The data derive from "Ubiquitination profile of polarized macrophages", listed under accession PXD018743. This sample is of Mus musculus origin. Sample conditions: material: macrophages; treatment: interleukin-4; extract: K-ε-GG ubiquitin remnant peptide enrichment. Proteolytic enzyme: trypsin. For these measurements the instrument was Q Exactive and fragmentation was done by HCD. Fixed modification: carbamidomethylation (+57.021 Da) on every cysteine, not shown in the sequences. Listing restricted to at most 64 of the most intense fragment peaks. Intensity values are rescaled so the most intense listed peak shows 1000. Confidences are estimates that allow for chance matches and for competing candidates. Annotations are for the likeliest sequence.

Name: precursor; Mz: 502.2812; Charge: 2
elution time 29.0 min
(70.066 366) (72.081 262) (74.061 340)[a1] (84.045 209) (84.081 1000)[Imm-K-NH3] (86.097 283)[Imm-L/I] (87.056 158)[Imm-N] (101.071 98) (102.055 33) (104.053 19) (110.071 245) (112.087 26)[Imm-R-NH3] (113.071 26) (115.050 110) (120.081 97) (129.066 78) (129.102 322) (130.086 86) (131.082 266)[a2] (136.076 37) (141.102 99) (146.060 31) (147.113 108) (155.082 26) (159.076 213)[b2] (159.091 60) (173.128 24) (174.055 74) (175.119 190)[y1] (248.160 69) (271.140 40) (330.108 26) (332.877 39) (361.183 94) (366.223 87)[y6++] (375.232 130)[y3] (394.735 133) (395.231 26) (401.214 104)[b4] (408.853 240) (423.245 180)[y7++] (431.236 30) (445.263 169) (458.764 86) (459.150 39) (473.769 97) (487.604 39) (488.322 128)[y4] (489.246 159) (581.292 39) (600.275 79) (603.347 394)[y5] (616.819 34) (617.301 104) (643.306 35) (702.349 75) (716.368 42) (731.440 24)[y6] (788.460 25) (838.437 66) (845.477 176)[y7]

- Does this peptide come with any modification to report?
  None.

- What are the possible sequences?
  - TGNKDILSR (99%)

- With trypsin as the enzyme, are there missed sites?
  Yes, 1: after K4.